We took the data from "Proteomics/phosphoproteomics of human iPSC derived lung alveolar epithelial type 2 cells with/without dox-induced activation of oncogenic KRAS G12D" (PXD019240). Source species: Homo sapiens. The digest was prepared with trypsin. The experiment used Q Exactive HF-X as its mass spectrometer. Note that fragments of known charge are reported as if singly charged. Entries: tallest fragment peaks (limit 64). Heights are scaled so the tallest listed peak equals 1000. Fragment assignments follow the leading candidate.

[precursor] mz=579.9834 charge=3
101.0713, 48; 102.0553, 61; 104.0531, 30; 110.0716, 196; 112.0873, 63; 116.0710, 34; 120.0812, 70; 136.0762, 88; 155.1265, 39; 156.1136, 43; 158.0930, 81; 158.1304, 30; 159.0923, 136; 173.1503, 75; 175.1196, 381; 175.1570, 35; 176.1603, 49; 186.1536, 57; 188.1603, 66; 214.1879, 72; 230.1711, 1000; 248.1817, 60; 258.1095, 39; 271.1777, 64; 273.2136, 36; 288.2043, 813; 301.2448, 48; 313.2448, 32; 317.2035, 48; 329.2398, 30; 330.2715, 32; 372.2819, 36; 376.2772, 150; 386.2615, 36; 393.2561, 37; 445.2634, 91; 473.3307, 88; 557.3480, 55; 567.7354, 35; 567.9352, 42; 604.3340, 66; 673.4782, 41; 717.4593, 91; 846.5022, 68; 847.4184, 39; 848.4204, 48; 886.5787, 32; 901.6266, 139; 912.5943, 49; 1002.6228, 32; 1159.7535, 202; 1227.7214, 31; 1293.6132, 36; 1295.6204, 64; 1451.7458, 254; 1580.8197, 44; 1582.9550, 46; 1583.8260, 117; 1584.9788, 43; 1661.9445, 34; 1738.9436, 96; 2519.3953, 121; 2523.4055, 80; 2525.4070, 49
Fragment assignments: 175.1196 -> y1 +R, 288.2043 -> y2 +L, 317.2035 -> b1 +(tmt)-S, 445.2634 -> b2 +Q, 847.4184 -> b5 +WTD, 158.0930 -> y1-NH3, 271.1777 -> y2-NH3, 604.3340 -> internal-DK(tmt)M, 101.0713 -> immonium Q, 104.0531 -> immonium M, 112.0873 -> immonium R-NH3, 159.0923 -> immonium W, 230.1711 -> cleaved tag
Candidates:
* (tmt)-SQWTDK(tmt)MDLR, 0.99
Mods: a TMT 6/10/11-plex tag on the N-terminus and a TMT 6/10/11-plex tag on K6; Formula: C70[13C]8H126N18[15N]2O22S; Explained intensity: 46%; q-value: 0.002; Protein: DNA polymerase epsilon catalytic subunit A (POLE, Q07864); Position in protein: 38-47; Taxon: Homo sapiens; Order not fixed by the main ion series: W3-D5, K6-D8